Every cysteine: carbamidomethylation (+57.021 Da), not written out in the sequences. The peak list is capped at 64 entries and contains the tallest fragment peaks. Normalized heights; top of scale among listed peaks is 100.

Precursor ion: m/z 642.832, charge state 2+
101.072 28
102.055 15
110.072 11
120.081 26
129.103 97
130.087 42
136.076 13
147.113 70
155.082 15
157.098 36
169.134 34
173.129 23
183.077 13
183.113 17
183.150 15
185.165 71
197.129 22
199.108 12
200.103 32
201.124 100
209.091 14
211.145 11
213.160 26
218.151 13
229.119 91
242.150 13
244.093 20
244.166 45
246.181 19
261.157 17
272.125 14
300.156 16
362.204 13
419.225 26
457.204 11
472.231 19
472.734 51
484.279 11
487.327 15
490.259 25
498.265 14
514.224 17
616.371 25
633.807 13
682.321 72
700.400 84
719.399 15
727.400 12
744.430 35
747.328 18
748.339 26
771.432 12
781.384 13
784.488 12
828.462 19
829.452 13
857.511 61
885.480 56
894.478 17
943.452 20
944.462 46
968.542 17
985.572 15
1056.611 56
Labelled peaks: y1 (147.113), y2 (261.157), y3 (362.204), y4 (419.225), y5 (490.259), y7 (700.400), y8 (771.432), y9 (828.462), y10 (885.480), b1 (157.098), b2 (272.125), b4 (457.204), b5 (514.224), b7 (682.321), y1-NH3 (130.087), y11-H2O^2+ (498.265), a1 (129.103), int. LAG (242.150), immonium Q (101.072)
ID: (carb)-LDQGGAPLAGTNK (almost certain)
Mods: carbamylation on the N-terminus
Calculated mass: 1283.6470 Da
Share of listed intensity explained: 36%
Cleavages seen: 12 of 12
Source protein: Fructose-bisphosphate aldolase B (ALDOB, P05062)
Residues: 109-121
Taxon: Homo sapiens

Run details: Derived from Homo sapiens. Sample details: method: Q Exactive, LC-MS/MS. Proteolysis: trypsin. The experiment used HCD for fragmentation.